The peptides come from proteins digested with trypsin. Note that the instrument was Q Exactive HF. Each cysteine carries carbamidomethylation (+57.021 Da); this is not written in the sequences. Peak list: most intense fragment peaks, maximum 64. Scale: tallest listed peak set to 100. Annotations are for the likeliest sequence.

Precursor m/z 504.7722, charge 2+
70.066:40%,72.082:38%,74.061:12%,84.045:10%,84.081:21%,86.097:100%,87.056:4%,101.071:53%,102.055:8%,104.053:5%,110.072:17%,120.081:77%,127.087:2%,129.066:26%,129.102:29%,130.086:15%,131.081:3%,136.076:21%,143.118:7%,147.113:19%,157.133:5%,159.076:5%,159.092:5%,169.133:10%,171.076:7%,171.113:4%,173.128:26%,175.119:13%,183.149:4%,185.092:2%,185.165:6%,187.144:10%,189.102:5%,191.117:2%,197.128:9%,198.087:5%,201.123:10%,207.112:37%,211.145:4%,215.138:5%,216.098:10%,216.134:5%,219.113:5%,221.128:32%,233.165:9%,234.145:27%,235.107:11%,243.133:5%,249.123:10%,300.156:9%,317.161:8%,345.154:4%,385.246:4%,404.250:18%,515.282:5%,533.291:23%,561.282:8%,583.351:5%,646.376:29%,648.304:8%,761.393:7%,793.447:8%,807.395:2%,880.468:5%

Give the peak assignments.
y1 147.113; y2 234.145; y4 404.250; y5 533.291; y6 646.376; y7 793.447; b2 129.066; b3 216.098; y1-H2O 129.102; y1-NH3 130.086; y2-H2O 216.134; y5-H2O 515.282; b3-H2O 198.087; b4-H2O 345.154; a2 101.071; AS-CO internal 131.081; GI-CO internal 143.118; AS internal 159.076; GI internal 171.113; IS-CO internal 173.128; IS internal 201.123; SF-CO internal 207.112; IE-CO internal 215.138; SF internal 235.107; IE internal 243.133; IEG internal 300.156; imm. E-H2O 84.045; imm. K-NH3 84.081; imm. L/I 86.097; imm. E 102.055; imm. F 120.081

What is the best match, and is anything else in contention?
GASFIEGISK
ID confidence: near certain, 99%

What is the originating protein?
TBCC domain-containing protein 1 (LOC100801317, K7MYF1), residues 308 to 317 (shared; other genes: 1).